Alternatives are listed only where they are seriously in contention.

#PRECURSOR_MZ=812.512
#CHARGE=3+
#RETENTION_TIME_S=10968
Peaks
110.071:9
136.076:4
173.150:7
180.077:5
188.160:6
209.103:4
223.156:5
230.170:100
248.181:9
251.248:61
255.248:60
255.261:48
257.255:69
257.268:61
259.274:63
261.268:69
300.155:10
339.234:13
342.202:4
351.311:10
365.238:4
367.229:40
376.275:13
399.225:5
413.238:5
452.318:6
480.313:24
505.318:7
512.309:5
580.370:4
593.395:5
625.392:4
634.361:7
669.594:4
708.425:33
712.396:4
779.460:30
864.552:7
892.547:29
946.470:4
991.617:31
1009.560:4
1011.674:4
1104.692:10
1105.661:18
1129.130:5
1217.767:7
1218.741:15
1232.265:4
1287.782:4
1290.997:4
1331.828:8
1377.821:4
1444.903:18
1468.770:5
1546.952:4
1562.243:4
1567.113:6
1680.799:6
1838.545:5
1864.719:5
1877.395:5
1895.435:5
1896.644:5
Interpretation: (+229.16)-HLLDALVLLINK(+229.16)EEK(+229.16)
ID confidence: 0.99
Molecular formula: C104[13C]12H198N23[15N]3O29
Theoretical neutral mass: 2434.5132 Da
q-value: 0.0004
From protein: Cofilin (MGAL_10B014486, A0A8B6CVU1)
Order not fixed by the main ion series: none
Matched peaks: 230.170 [tag ion] | 367.229 [b1] | 708.425 [b4] | 991.617 [b7] | 779.460 [b5] | 892.547 [b6] | 480.313 [b2] | 1105.661 [y5] | 1444.903 [b11] | 1218.741 [y6] | 339.234 [a1] | 376.275 [y1] | 1104.692 [b8] | 300.155 [LDA internal] | 110.071 [imm H] | 1331.828 [y7] | 1217.767 [b9] | 864.552 [y11++] | 505.318 [y2] | 634.361 [y3] | 452.318 [a2] | 593.395 [b3] | 413.238 [LLDA internal] | 399.225 [DALV internal] | 342.202 [LLD internal]

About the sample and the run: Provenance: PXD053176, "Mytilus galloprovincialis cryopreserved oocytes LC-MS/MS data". The sample was sourced from Mytilus galloprovincialis. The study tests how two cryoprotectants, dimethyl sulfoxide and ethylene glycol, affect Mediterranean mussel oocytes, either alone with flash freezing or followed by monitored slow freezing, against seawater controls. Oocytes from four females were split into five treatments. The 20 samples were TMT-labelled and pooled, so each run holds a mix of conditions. Sample details: material: oocytes; multiplexed conditions: seawater control, DMSO 1.5 M, ethylene glycol 1.5 M, each cryoprotectant with flash freezing or monitored slow freezing; fraction: 8. For digestion, trypsin was used. Instrument used: LTQ Orbitrap Elite.